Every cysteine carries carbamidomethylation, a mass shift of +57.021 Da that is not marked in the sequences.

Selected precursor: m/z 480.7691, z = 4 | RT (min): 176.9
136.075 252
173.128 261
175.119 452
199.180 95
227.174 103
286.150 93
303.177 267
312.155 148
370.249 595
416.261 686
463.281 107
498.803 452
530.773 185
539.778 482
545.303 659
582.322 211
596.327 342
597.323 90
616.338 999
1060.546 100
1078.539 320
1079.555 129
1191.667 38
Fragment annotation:
- imm(Y), 136.075
- y1, 175.119
- internal IL-CO, 199.180
- internal IL, 227.174
- y2-NH3, 286.150
- y2, 303.177
- y3, 416.261
- b9-H2O++, 530.773
- b9++, 539.778
- y4, 545.303
- b10++, 596.327
- y5, 616.338
- b9-H2O, 1060.546
- b9, 1078.539
First choice: SKLDRYDLSILAELQR (fairly high, 90%)
Mods: none; Matched intensity: 71%; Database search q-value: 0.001; Protein: AsnC family transcriptional regulator (PP_4776, Q88DP7); Residues: 2-17; Species: Pseudomonas putida

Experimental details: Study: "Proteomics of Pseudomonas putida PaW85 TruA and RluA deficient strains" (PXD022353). Organism(s): Pseudomonas putida KT2440. Sample conditions: strain: PaW85 (KT2440 isogenic); material: whole cells; genotype: truA deletion; medium: M9 glucose + casamino acids; time: mid-log phase. Proteins were subjected to digestion with trypsin. Spectra from LTQ Orbitrap XL.